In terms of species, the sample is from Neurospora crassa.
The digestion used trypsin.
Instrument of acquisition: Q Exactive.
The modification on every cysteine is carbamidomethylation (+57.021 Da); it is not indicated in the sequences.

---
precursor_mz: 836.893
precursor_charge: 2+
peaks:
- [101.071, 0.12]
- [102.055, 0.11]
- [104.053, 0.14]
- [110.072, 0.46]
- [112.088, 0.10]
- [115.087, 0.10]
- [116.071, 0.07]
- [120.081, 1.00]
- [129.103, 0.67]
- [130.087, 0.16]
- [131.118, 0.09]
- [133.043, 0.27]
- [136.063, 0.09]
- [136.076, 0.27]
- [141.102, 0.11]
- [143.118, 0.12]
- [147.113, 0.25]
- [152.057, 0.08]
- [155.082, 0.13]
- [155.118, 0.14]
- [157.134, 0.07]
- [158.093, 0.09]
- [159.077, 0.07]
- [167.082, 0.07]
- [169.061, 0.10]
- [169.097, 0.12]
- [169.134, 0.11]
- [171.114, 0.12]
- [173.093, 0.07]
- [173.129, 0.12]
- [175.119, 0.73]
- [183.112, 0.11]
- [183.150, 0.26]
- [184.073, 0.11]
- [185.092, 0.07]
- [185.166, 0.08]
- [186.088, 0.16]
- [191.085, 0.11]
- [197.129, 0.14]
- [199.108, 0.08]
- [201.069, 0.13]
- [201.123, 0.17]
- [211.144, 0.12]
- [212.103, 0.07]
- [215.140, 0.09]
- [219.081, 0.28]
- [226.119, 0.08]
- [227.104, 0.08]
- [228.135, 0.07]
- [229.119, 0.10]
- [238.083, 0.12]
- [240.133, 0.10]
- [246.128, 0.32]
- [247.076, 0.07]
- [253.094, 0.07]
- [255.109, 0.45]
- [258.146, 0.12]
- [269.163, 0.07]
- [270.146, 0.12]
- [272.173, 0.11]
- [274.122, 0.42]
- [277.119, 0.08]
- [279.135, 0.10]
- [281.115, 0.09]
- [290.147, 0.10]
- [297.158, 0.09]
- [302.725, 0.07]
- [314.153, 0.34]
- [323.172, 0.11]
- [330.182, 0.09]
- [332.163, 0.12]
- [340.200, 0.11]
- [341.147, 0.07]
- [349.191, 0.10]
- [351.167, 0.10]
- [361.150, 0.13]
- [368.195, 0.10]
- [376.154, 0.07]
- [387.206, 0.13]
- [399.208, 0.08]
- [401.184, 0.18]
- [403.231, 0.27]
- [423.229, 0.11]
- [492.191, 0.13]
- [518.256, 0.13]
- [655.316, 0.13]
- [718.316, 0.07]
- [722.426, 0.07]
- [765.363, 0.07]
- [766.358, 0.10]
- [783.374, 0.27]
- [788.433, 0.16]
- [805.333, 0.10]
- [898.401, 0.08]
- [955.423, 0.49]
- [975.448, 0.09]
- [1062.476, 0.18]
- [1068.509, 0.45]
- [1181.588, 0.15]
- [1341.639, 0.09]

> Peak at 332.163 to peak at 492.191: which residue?
Delta = 160.028; match: cysteine (C) with carbamidomethylation (residue mass 160.031).

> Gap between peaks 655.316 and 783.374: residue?
It works out to 128.058, which fits glutamine (Q) (residue mass 128.059).

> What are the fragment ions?
175.119 is y1 +R | 290.147 is y2 +D | 403.231 is y3 +I | 518.256 is y4 +D | 655.316 is y5 +H | 783.374 is y6 +Q | 898.401 is y7 +D | 955.423 is y8 +G | 1068.509 is y9 +L | 1181.588 is y10 +I | 1341.639 is y11 +C | 219.081 is b2 +MS | 332.163 is b3 +I | 492.191 is b4 +C | 158.093 is y1-17 | 765.363 is y6-18 | 766.358 is y6-17 | 201.069 is b2-18 | 314.153 is b3-18 | 191.085 is a2 | 387.206 is int. ICI | 101.071 is imm Q | 104.053 is imm M | 110.072 is imm H | 112.088 is imm R-17 | 133.043 is imm C(cam)

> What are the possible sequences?
MSICILGDQHDIDR
Match probability: 99%
Next best: none found

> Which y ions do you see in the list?
y1, y2, y3, y4, y5, y6, y7, y8, y9, y10 and y11.

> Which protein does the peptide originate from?
Large ribosomal subunit protein uL1 (crp-74, Q7RZS0), residues 63 to 76.

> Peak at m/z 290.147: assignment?
m/z: 290.147 | Ion: y2 | Description: the last 2 residues (DR), charge 1+